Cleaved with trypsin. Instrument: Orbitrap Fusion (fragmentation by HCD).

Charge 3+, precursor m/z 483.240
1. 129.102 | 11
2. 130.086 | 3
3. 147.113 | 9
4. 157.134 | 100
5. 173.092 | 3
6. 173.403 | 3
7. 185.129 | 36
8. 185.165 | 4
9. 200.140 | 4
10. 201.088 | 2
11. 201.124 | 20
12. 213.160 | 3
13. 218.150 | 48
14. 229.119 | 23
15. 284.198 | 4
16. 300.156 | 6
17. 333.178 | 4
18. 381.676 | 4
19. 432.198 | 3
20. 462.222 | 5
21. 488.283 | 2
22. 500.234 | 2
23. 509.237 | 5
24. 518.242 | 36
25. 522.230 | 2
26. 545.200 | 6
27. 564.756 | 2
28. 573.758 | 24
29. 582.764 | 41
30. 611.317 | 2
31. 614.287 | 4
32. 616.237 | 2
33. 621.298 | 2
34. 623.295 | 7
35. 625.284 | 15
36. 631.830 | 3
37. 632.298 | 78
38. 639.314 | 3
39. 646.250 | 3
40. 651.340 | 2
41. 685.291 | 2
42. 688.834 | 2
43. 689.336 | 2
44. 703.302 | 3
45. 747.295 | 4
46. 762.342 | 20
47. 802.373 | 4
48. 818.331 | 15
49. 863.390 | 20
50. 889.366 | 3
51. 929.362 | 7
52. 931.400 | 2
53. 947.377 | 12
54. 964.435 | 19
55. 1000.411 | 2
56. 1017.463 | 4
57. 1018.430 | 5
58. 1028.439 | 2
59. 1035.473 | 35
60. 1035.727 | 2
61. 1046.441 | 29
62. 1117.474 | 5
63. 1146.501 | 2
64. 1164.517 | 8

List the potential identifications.
AIVEATTHYQ[Deamidated]DAK
Estimated confidence: 0.99

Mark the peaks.
a2 157.134, y11^2 632.298, y2 218.150, y10^2 582.764, y9^2 518.242, b2 185.129, y9 1035.473, y10-H2O^2 573.758, internal-VE 229.119, y7 863.390, y2-NH3 201.124, y6 762.342, y8 964.435, y5 625.284, y1-H2O 129.102, y1 147.113, y10 1164.517, y11-H2O^2 623.295, internal-VEA 300.156, internal-HYQ[Deamidated]D 545.200, y4 462.222, y9-H2O^2 509.237, y2-H2O 200.140, y9-H2O 1017.463, y6^2 381.676, b3 284.198, internal-IV-CO 185.165, y3 333.178, y1-NH3 130.086, y7^2 432.198, internal-IV 213.160, internal-AT 173.092, y10-H2O 1146.501, internal-EA 201.088, y12^2+i 689.336, y12^2 688.834